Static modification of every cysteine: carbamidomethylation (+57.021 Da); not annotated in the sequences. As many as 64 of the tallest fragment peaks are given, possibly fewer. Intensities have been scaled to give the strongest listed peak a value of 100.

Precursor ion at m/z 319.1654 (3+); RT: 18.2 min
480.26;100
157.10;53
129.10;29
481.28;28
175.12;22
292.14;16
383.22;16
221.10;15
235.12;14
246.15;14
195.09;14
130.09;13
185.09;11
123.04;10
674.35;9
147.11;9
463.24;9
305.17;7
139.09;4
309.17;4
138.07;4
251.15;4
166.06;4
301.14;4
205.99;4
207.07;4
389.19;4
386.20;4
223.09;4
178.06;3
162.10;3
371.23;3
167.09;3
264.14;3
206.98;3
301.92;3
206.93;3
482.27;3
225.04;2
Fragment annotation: a(2) = 157.10 | internal GH-28 = 167.09 | y(1) = 175.12 | b(2) = 185.09 | internal GH = 195.09 | internal HP = 235.12 | y(2) = 246.15 | internal PGH = 292.14 | y(5)^2+ = 309.17 | y(3) = 383.22 | y(7)^2+ = 386.20 | internal PPGH = 389.19 | y(4)-17 = 463.24 | y(4) = 480.26 | y(6) = 674.35
Assignment: SPPGHPHAR, 99%
Modifications: none | Chemical formula: C41H62N16O11 | Precursor error: -4.2 ppm | Intensity explained: 63% | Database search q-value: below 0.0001

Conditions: The material is from Rattus norvegicus. Digestion was done with trypsin. The instrument was Q Exactive.